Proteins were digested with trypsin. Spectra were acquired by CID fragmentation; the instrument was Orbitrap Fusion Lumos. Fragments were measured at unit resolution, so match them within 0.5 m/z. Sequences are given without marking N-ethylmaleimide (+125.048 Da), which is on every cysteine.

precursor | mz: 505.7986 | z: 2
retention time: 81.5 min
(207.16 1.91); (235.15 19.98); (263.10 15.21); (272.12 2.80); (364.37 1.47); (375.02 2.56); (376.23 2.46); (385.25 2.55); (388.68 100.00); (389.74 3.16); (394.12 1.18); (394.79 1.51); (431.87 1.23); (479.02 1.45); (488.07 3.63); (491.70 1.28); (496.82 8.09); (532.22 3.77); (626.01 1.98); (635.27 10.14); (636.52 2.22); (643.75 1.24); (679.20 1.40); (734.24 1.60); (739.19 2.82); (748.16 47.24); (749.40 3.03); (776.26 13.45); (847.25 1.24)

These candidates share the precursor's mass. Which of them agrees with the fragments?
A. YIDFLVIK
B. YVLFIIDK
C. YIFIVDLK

Choose B, YVLFIIDK.

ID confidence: confident
Fragment ions:
235.15 a2
263.10 b2
375.02 y3
488.07 y4
496.82 p-H2O++
635.27 y5
636.52 b5
748.16 y6